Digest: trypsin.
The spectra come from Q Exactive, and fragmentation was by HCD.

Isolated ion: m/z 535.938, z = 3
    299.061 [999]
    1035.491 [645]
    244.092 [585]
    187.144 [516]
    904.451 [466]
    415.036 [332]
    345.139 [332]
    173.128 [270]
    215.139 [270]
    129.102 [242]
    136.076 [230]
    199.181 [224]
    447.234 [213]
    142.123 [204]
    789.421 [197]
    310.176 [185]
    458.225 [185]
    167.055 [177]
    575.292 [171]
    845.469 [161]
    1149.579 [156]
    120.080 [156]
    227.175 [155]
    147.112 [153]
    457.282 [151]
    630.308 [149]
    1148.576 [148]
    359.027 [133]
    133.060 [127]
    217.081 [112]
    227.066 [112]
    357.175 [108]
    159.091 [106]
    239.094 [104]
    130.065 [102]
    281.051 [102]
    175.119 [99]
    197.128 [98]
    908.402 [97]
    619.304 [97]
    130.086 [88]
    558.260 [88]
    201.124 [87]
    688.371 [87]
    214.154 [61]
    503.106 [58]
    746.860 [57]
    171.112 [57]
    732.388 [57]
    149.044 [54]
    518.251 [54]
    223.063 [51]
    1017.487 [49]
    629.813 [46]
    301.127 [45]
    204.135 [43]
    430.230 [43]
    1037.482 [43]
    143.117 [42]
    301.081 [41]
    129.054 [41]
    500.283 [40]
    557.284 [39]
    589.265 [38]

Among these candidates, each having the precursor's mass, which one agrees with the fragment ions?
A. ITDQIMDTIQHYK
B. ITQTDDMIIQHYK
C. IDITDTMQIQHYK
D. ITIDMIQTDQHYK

Answer: A

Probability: 99%
Interpreted peaks: 129.102 is y(1)-H2O; 130.086 is y(1)-NH3; 136.076 is immonium Y; 147.112 is y(1); 187.144 is a(2); 197.128 is b(2)-H2O; 215.139 is b(2); 310.176 is y(2); 345.139 is int(TDQ); 357.175 is int(DQI); 430.230 is a(4); 447.234 is y(3); 458.225 is b(4); 518.251 is y(8)++; 557.284 is y(4)-H2O; 558.260 is y(4)-NH3; 575.292 is y(4); 629.813 is y(10)-H2O++; 630.308 is y(10)-NH3++; 688.371 is y(5); 746.860 is y(12)++; 789.421 is y(6); 904.451 is y(7); 1017.487 is y(8)-H2O; 1035.491 is y(8); 1148.576 is y(9); 1149.579 is y(9) isotope